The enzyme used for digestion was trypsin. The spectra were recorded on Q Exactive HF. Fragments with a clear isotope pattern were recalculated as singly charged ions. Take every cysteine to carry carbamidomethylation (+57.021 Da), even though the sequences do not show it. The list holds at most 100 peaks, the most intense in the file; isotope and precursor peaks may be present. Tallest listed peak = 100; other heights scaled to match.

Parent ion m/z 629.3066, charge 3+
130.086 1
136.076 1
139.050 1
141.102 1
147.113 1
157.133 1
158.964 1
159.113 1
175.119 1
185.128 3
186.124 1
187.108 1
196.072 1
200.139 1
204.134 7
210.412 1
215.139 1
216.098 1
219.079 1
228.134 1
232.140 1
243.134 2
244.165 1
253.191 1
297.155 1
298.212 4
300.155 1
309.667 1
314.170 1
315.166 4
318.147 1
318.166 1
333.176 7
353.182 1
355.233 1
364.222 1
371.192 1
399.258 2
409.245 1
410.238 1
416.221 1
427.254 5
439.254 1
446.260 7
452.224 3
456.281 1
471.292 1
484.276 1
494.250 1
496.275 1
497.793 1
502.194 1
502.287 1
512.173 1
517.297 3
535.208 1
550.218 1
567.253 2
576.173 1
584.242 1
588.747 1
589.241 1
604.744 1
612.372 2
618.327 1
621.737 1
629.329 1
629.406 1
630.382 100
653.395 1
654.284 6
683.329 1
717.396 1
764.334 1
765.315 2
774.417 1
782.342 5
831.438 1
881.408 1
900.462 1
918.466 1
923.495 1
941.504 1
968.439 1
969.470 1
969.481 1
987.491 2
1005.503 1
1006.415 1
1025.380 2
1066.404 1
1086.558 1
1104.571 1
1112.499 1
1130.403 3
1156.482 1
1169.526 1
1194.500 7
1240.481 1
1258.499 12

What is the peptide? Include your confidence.
KATVAM(+15.99)VGGSSVQSN(+0.98)GYGR
Conf.: 99%

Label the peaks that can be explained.
  654.284 y6
  782.342 y7
  315.166 internal-SVQ
  452.224 y4
  567.253 y5
  765.315 y7-NH3
  987.491 b11-H2O
  764.334 y7-H2O
  618.327 b6
  1005.503 b11
  831.438 b9
  774.417 b8
  717.396 b7
  881.408 y8
  232.140 y2
  918.466 b10
  175.119 y1
  1104.571 b12
  309.667 b6++
  471.292 b5
  297.155 internal-SVQ-H2O
  494.250 b11-H2O++
  1086.558 b12-H2O
  1112.499 y11
  968.439 y9
  136.076 immonium Y
  900.462 b10-H2O
  653.395 b7-CH4SO
  318.147 internal-VAM(+15.99)
  1169.526 y12
  416.221 b9++
  941.504 b11-CH4SO
  200.139 b2